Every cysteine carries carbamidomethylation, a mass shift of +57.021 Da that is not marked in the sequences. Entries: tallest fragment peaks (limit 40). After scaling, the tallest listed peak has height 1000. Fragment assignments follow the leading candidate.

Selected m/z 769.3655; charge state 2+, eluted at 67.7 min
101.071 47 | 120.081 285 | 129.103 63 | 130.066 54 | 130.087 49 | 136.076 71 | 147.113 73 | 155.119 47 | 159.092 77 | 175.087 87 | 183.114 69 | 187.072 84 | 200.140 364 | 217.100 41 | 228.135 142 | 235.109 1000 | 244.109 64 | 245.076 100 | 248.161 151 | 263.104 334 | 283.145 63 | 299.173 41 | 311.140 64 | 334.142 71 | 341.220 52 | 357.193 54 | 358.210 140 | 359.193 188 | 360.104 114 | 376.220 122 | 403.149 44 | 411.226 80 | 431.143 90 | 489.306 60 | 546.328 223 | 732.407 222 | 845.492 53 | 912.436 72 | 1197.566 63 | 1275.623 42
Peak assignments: 147.113 -> y1 +K, 248.161 -> y2 +T, 376.220 -> y3 +Q, 489.306 -> y4 +I, 546.328 -> y5 +G, 732.407 -> y6 +W, 845.492 -> y7 +I, 1275.623 -> y11, 263.104 -> b2 +DF, 334.142 -> b3 +A, 129.103 -> y1-H2O, 130.087 -> y1-NH3, 358.210 -> y3-H2O, 359.193 -> y3-NH3, 235.109 -> a2, 187.072 -> internal AD, 244.109 -> internal WG, 245.076 -> internal DE, 299.173 -> internal GIQ, 357.193 -> internal IWG, 360.104 -> internal DED, 431.143 -> internal ADED, 101.071 -> imm Q, 120.081 -> imm F, 159.092 -> imm W
Best hit: DFADEDIWGIQTK
ID confidence: 99%
Calculated mass: 1536.7096 Da
Explained intensity: 74%
Bonds covered: 9 of 12
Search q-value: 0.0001
Protein match: Flagellar filament outer layer protein (HMPREF9195_02104, A0AA87TE87)
Protein positions: 293-305
Order not fixed by the main ion series: D1-F2, D4-D6
Looks chimeric with: NLLDGLTGEDVYTK, charge 2, m/z 769.40; its peaks: 228.135 -> b2, 341.220 -> b3, 411.226 -> y3, 912.436 -> y8, 1197.566 -> y11

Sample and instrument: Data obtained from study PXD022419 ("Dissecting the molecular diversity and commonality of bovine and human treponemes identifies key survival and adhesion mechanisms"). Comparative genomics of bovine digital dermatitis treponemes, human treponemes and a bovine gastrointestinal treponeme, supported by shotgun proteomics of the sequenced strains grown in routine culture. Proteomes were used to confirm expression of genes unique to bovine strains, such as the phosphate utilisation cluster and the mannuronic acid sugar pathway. The sample: organism: Treponema sp. T19; material: cell pellet. Digestion of the proteins employed trypsin. Acquired on Q Exactive.